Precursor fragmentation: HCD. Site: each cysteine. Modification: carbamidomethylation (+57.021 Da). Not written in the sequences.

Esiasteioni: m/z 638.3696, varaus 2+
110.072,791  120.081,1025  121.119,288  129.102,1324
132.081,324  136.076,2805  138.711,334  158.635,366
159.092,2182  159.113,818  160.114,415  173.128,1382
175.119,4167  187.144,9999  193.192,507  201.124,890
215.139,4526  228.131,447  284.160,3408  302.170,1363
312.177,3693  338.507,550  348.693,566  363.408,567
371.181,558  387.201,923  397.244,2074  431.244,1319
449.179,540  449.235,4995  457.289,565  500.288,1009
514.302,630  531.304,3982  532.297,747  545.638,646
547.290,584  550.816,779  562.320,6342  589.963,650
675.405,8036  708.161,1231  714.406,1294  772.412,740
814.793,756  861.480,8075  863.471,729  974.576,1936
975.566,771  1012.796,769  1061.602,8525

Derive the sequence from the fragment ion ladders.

The precursor ion (m/z 638.3696, charge 2+) has a neutral mass of 1274.725 Da.

y series, reading in from the C-terminus, initial value water plus a proton (19.018):
y1 175.119: +156.101 = R
y2 312.177: +137.058 = H
y3 449.235: +137.058 = H
y4 562.320: +113.085 = L/I
y5 675.405: +113.085 = L/I
y6 861.480: +186.075 = W
y7 974.576: +113.096 = L/I
y8 1061.602: +87.026 = S
Taking the last y ion from MH+ leaves 214.13 = a gap, perhaps L/I + T

Here is the b series, read from the N-terminus and starting from a proton (1.007):
b2 215.139: +214.132 = a gap, perhaps L/I + T
b3 302.170: +87.031 = S
b ion 714.406: +412.236 = unidentified residues

Result: [gap 214.132]SLWLLHHR, incomplete where a mass is shown. L = Leu or Ile.

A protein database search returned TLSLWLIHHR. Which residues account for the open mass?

- TL: calculated 214.132, observed 214.132
Its calculated mass is 1274.725 Da, and the precursor gives 1274.725.

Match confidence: firm
Explained peaks:
immonium H	110.072
immonium W	159.092
internal-LS-CO	173.128
y1	175.119
a2	187.144
internal-LS	201.124
b2	215.139
b3-H2O	284.160
b3	302.170
y2	312.177
internal-SLW	387.201
b4-H2O	397.244
y6++	431.244
y3	449.235
internal-LSLW	500.288
y8++	531.304
y4	562.320
y5	675.405
b6	714.406
y6	861.480
y7	974.576
y8	1061.602